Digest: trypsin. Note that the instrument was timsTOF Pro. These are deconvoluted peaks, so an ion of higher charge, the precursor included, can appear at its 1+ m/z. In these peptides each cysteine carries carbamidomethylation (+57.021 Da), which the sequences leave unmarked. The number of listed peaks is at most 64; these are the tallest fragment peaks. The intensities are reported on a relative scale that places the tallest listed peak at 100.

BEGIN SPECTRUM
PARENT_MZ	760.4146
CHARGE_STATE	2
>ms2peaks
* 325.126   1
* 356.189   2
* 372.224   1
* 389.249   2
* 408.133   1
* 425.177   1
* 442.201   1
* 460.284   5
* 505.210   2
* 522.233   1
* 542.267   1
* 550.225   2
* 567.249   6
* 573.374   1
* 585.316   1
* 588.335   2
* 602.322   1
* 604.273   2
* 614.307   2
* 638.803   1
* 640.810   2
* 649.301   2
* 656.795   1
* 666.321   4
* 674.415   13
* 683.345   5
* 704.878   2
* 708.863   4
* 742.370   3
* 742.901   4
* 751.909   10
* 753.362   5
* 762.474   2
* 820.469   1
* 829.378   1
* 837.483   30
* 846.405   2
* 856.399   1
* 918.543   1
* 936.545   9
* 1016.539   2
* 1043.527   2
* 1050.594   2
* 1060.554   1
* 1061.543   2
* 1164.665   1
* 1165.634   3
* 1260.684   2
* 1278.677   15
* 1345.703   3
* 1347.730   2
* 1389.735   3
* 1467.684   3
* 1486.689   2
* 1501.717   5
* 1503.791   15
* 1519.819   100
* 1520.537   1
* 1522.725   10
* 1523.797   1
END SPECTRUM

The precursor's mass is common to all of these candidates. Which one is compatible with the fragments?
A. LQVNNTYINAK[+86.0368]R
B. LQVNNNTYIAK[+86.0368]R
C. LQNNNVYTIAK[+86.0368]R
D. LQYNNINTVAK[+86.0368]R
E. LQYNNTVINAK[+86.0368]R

C

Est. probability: 90%
Matched peaks: 356.189 = b3+; 372.224 = y2-NH3+; 389.249 = y2+; 442.201 = int(NNNV); 460.284 = y3+; 567.249 = b5-NH3+; 573.374 = y4+; 666.321 = b6-NH3+; 674.415 = y5+; 683.345 = b6+; 751.909 = parent-NH3++; 820.469 = y6-NH3+; 829.378 = b7-NH3+; 837.483 = y6+; 846.405 = b7+; 918.543 = y7-H2O+; 936.545 = y7+; 1043.527 = b9-NH3+; 1050.594 = y8+; 1060.554 = b9+; 1260.684 = y10-H2O+; 1278.677 = y10+; 1345.703 = b11+; 1389.735 = y11-NH3+; 1519.819 = parent+